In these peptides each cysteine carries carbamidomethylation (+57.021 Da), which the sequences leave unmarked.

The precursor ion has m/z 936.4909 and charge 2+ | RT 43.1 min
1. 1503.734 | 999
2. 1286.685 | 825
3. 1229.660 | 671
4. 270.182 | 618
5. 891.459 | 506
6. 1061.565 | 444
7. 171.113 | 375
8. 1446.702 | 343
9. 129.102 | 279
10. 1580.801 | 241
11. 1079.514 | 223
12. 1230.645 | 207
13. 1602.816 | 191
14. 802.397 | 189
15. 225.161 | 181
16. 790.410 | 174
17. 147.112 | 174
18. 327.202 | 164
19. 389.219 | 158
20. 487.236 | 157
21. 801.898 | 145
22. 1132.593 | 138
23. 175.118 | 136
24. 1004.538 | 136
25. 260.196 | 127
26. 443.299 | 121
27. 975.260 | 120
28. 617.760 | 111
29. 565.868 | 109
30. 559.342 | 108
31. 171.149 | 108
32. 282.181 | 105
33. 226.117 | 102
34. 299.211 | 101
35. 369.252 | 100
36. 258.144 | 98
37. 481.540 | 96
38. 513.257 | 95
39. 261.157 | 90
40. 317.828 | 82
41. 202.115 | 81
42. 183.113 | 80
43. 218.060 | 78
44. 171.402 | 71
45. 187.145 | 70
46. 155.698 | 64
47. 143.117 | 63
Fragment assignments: 147.112 y1 +K | 260.196 y2 +I | 559.342 y5 +GEL | 790.410 y7 +CA | 891.459 y8 +T | 1004.538 y9 +I | 1061.565 y10 +G | 1132.593 y11 +A | 1229.660 y12 +P | 1286.685 y13 +G | 1446.702 y14 +C | 1503.734 y15 +G | 1602.816 y16 +V | 801.898 y16++ | 171.113 b2 +VA | 270.182 b3 +V | 369.252 b4 +V | 129.102 y1-H2O | 143.117 a2 | 218.060 int GC | 226.117 int GPA | 327.202 int AVVG | 802.397 y16++ isotope
Potential peptides:
#1 VAVVGCGPAGITCAGELIK [99%]
Calculated mass: 1870.9645 Da
Backbone bonds with an ion: 14 of 18
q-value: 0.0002
Protein match: Glutamate synthase (NADPH), homotetrameric (gltA, B0MGB5)
Position in protein: 143-161
Protein's organism: Anaerostipes caccae
Measured neutral mass: 1870.967 Da

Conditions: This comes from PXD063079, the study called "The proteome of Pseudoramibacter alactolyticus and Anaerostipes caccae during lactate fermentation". The study covers Anaerostipes caccae and Pseudoramibacter alactolyticus. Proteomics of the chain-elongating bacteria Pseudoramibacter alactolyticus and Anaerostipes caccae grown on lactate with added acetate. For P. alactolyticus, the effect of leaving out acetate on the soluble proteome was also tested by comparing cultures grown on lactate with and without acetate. Sample conditions: material: cells; time: mid-exponential phase. Peptides were generated by digestion with trypsin. Peptides were fragmented with HCD and the spectra were recorded on Q Exactive.